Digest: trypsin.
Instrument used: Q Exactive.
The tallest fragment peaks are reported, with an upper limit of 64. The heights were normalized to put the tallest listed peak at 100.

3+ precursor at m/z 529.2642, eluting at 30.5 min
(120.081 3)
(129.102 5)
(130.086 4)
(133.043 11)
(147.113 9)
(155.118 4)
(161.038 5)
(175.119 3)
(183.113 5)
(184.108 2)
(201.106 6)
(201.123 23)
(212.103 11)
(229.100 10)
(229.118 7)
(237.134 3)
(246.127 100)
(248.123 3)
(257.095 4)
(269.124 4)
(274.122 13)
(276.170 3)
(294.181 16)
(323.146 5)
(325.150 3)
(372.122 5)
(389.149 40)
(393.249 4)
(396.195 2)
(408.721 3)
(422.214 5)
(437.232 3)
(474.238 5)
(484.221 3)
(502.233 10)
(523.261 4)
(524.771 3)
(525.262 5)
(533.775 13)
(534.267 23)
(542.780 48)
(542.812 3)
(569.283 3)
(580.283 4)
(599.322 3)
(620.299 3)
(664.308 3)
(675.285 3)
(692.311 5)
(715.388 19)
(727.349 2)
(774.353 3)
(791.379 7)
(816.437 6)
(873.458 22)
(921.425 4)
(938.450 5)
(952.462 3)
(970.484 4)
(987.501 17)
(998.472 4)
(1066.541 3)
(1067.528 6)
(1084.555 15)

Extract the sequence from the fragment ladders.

Charge 3+ and m/z 529.2642 put the neutral mass of the precursor at 1584.771 Da.

y-ion series, C-terminus onward, starting at 19.018 (water plus a proton):
y1 147.113: +128.095 = K
y2 294.181: +147.068 = F
y3 393.249: +99.068 = V
y ion 715.388: +322.139 = an unread stretch
y ion 816.437: +101.049 = T
y ion 873.458: +57.021 = G
y ion 987.501: +114.043 = N
y ion 1084.555: +97.054 = P
Step from the final y ion to the whole peptide (MH+): 501.22 = an unread stretch

b ladder, read from the N-terminal end, beginning with a proton (1.007):
b2 274.122: +273.115 = possibly C(+57.02) + L/I, or S + W (order not shown)
b3 389.149: +115.027 = D
b4 502.233: +113.084 = L/I

So far the sequence reads (273.115 Da)DLPNGT(322.139 Da)VFK, with masses in place of the unread parts. L stands for leucine or isoleucine, which have the same mass.

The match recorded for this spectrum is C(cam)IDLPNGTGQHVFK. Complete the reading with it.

C(cam)I accounts for the 273.115 gap (calc. 273.115).
GQH accounts for the 322.139 gap (calc. 322.139).
The peptide's calculated mass is 1584.772 Da.

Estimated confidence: confident, 99%
Explained peaks: 147.113 is y1; 294.181 is y2; 393.249 is y3; 715.388 is y6; 816.437 is y7; 408.721 is y7^2; 873.458 is y8; 437.232 is y8^2; 987.501 is y9; 1084.555 is y10; 542.780 is y10^2; 599.322 is y11^2; 274.122 is b2; 389.149 is b3; 502.233 is b4; 129.102 is y1-18; 130.086 is y1-17; 276.170 is y2-18; 1066.541 is y10-18; 1067.528 is y10-17; 533.775 is y10-18^2; 534.267 is y10-17^2; 484.221 is b4-18; 133.043 is a1; 246.127 is a2; 474.238 is a4; 523.261 is precursor-18^3; 184.108 is int(PN-28); 201.123 is int(ID-28); 212.103 is int(PN); 229.118 is int(ID); 237.134 is int(HV); 269.124 is int(PNG); 323.146 is int(GQH); 422.214 is int(GQHV); 120.081 is immonium F